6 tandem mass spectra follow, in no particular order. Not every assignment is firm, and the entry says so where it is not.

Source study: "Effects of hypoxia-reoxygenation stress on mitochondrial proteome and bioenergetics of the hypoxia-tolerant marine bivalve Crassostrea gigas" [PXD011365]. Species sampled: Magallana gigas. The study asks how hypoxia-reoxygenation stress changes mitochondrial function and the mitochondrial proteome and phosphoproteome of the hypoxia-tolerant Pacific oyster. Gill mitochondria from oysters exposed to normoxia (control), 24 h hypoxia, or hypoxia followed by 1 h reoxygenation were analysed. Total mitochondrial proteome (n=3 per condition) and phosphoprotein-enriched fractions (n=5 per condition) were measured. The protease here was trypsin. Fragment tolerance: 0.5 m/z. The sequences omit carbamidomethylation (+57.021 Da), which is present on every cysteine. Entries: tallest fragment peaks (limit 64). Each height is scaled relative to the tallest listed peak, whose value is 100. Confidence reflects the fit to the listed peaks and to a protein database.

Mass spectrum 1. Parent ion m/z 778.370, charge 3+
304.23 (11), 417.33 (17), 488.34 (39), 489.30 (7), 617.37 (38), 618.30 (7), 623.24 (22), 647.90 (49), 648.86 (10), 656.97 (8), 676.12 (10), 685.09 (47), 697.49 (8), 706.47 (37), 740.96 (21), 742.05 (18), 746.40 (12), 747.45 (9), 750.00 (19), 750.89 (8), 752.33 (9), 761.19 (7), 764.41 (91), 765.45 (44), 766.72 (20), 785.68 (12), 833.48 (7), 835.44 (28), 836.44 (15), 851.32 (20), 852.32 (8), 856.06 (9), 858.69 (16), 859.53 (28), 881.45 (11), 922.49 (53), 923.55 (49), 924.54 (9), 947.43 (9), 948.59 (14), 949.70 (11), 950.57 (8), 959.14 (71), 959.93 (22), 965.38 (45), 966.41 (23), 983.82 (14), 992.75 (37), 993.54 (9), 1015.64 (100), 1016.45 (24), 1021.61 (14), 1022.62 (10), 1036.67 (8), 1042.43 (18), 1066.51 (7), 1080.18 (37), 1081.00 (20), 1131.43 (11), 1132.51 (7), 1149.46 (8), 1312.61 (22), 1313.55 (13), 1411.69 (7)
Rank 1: unknown
Observed mass: 2332.088 Da

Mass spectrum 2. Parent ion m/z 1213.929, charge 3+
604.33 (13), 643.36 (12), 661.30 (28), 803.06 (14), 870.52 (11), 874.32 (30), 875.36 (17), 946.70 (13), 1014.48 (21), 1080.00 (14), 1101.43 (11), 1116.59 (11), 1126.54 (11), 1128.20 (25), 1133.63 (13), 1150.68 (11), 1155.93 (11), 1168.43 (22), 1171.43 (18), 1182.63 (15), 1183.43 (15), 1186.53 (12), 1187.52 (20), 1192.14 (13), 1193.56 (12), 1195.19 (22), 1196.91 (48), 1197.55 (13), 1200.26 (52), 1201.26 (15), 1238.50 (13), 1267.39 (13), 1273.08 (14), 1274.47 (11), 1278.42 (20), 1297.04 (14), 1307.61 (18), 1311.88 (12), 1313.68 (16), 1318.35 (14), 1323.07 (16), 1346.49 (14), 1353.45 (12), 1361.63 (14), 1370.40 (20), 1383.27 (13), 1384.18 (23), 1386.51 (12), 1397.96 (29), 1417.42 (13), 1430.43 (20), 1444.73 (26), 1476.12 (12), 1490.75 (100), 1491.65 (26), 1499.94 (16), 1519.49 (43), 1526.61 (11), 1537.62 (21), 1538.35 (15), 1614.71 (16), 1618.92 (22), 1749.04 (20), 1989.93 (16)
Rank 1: LSEFLTTDELVGTLVETVSCGGNMLVNVGPTSDGK
ID confidence: 0.90
Other possibilities: none in contention
Intensity explained: 19%
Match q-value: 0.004
Observed mass: 3638.765 Da
Peak identities: 604.33 -> y6 | 661.30 -> y7 | 874.32 -> y9 | 875.36 -> y9+i | 1126.54 -> b21^2 | 1168.43 -> y23^2 | 1196.91 -> y24^2 | 1313.68 -> y13-H2O | 1384.18 -> b26^2 | 1618.92 -> b15

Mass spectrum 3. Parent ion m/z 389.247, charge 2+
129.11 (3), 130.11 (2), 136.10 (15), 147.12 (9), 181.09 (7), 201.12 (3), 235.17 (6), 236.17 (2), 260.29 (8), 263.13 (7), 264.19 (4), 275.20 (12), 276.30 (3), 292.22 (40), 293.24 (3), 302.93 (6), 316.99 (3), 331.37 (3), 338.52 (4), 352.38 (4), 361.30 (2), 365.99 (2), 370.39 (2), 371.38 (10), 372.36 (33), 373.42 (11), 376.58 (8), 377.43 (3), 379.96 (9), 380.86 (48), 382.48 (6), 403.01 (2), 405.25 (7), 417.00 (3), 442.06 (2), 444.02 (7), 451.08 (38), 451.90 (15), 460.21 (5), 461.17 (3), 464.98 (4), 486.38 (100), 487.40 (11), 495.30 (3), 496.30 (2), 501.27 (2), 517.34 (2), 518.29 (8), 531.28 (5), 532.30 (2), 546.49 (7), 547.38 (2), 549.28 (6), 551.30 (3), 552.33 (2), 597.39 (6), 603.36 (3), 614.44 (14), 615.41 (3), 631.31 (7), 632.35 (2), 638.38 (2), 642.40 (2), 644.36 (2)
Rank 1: LFGSILK
ID confidence: 0.35
Other possibilities: YIAGLLK, 0.25; none of these, 0.40
Observed mass: 776.479 Da
Peak identities, assuming the first: 129.11 -> y1-H2O | 147.12 -> y1 | 260.29 -> y2 | 405.25 -> b4 | 518.29 -> b5 | 631.31 -> b6 | 632.35 -> b6+i

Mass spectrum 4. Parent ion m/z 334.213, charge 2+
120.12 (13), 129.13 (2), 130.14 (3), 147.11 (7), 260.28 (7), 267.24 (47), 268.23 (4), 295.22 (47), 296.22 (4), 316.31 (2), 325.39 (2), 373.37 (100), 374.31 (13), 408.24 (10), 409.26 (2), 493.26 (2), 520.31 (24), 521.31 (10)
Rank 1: not identified
Observed mass: 666.411 Da

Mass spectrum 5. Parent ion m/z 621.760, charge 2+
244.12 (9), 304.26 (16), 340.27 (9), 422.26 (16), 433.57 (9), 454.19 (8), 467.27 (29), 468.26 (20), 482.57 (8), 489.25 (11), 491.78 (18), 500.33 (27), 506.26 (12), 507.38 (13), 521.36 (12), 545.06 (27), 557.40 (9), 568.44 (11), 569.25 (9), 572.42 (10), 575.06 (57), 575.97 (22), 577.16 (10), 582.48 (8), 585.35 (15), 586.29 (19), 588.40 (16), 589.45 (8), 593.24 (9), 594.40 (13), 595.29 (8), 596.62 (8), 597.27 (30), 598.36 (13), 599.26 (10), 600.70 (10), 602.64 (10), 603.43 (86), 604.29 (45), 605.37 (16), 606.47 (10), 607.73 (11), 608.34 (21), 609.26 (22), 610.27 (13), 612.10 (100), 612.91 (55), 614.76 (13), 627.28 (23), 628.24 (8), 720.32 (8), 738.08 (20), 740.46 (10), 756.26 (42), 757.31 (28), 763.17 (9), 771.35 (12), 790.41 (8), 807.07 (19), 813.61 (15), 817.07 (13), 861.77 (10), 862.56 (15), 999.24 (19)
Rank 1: none found
Observed mass: 1241.505 Da

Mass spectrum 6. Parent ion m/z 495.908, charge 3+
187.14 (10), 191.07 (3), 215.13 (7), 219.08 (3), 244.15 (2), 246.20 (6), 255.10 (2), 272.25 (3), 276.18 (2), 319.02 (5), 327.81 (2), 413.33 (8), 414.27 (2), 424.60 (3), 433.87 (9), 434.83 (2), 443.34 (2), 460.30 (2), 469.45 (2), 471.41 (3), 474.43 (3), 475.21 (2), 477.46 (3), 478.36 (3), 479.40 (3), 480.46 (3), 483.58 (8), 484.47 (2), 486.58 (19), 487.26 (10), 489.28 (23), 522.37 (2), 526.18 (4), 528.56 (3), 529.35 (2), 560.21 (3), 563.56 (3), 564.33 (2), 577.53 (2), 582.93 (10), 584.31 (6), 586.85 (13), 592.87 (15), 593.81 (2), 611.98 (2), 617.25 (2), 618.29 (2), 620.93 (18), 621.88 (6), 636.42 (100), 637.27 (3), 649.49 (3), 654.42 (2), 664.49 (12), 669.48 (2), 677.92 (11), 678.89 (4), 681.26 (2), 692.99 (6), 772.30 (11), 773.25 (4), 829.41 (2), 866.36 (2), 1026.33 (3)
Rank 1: none found
Observed mass: 1484.702 Da